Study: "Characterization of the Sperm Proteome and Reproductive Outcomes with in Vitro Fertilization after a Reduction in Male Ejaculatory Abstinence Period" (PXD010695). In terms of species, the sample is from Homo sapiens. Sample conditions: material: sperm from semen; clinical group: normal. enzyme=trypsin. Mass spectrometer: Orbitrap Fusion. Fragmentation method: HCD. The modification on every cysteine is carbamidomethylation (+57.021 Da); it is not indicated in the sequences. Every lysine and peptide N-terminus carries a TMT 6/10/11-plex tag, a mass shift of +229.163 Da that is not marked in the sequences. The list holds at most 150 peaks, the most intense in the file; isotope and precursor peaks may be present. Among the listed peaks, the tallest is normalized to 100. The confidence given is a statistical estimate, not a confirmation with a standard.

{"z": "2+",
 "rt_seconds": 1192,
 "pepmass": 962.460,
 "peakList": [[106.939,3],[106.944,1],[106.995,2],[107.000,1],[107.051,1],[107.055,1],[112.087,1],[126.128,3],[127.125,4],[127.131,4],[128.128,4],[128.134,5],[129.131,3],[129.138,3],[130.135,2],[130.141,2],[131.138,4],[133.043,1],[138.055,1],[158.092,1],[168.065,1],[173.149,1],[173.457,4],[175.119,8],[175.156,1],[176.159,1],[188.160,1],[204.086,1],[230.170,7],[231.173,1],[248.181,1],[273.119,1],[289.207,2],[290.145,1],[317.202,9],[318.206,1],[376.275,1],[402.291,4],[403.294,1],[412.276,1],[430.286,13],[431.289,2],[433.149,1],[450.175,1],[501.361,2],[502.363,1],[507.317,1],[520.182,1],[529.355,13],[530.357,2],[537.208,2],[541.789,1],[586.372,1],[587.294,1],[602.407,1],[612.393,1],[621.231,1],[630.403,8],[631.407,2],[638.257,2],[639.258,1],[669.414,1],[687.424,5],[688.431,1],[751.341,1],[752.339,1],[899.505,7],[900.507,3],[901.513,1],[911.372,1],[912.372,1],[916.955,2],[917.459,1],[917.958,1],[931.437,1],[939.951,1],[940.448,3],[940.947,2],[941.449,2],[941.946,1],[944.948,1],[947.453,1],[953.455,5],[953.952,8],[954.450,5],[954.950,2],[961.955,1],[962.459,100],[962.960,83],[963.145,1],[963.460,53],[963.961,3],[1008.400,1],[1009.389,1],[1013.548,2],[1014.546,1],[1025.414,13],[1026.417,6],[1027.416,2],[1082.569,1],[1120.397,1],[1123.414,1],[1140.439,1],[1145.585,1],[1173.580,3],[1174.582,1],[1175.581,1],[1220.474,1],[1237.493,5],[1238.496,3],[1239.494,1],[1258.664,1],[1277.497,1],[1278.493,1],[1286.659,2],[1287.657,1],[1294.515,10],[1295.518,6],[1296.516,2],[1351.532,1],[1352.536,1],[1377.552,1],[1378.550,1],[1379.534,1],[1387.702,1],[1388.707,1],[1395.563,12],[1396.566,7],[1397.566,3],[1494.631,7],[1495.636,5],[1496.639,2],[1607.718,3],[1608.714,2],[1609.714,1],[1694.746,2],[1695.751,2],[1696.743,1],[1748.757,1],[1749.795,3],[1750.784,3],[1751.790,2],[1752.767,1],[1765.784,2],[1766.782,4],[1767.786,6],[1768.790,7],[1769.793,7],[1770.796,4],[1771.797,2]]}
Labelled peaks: 175.119 [y1 +R]; 290.145 [y2 +D]; 450.175 [y3 +C]; 537.208 [y4 +S]; 638.257 [y5 +T]; 751.341 [y6 +I]; 911.372 [y7 +C]; 1025.414 [y8 +N]; 1140.439 [y9 +D]; 1237.493 [y10 +P]; 1294.515 [y11 +G]; 1395.563 [y12 +T]; 1494.631 [y13 +V]; 1607.718 [y14 +I]; 317.202 [b1 +S]; 430.286 [b2 +I]; 529.355 [b3 +V]; 630.403 [b4 +T]; 687.424 [b5 +G]; 899.505 [b7 +PD]; 1013.548 [b8 +N]; 1173.580 [b9 +C]; 1286.659 [b10 +I]; 1387.702 [b11 +T]; 1749.795 [b14 +SCD]; 158.092 [y1-NH3]; 273.119 [y2-NH3]; 433.149 [y3-NH3]; 520.182 [y4-NH3]; 621.231 [y5-NH3]; 1123.414 [y9-NH3]; 1220.474 [y10-NH3]; 1277.497 [y11-NH3]; 1377.552 [y12-H2O]; 412.276 [b2-H2O]; 612.393 [b4-H2O]; 669.414 [b5-H2O]; 289.207 [a1]; 402.291 [a2]; 501.361 [a3]; 602.407 [a4]; 1145.585 [a9]; 1258.664 [a10]; 953.455 [precursor-H2O++]; 953.952 [precursor-NH3++]; 962.459 [precursor++]; 112.087 [immonium R-NH3]; 133.043 [immonium C(cam)]; 230.170 [tag ion]; 126.128 [tag reporter]; 127.125 [tag reporter]; 127.131 [tag reporter]; 128.128 [tag reporter]; 128.134 [tag reporter]; 129.131 [tag reporter]; 129.138 [tag reporter]; 130.135 [tag reporter]; 130.141 [tag reporter]; 131.138 [tag reporter]; 231.173 [tag ion isotope]; 318.206 [b1 isotope]; 403.294 [a2 isotope]; 431.289 [b2 isotope]; 502.363 [a3 isotope]; 530.357 [b3 isotope]; 631.407 [b4 isotope]; 639.258 [y5 isotope]; 688.431 [b5 isotope]; 752.339 [y6 isotope]; 900.507 [b7 isotope]; 901.513 [b7 2nd isotope]; 912.372 [y7 isotope]; 954.450 [precursor-NH3++ isotope]; 954.950 [precursor-NH3++ 2nd isotope]; 962.960 [precursor++ isotope]; 963.460 [precursor++ 2nd isotope]; 963.961 [precursor++ 3rd isotope]; 1014.546 [b8 isotope]; 1026.417 [y8 isotope]; 1027.416 [y8 2nd isotope]; 1174.582 [b9 isotope]; 1175.581 [b9 2nd isotope]; 1238.496 [y10 isotope]; 1239.494 [y10 2nd isotope]; 1278.493 [y11-NH3 isotope]; 1287.657 [b10 isotope]; 1295.518 [y11 isotope]; 1296.516 [y11 2nd isotope]; 1378.550 [y12-H2O isotope]; 1388.707 [b11 isotope]; 1396.566 [y12 isotope]; 1397.566 [y12 2nd isotope]; 1495.636 [y13 isotope]; 1496.639 [y13 2nd isotope]; 1608.714 [y14 isotope]; 1609.714 [y14 2nd isotope]; 1750.784 [b14 isotope]; 1751.790 [b14 2nd isotope]
Assignment: SIVTGPDNCITSCDR [very high]
Mods: only the fixed ones
Protein: Piercer of microtubule wall 1 protein (PIERCE1, Q5BN46)
Protein positions: 106-120
Organism: Homo sapiens
Measured neutral mass: 1922.905 Da
Residues the ladder does not order: none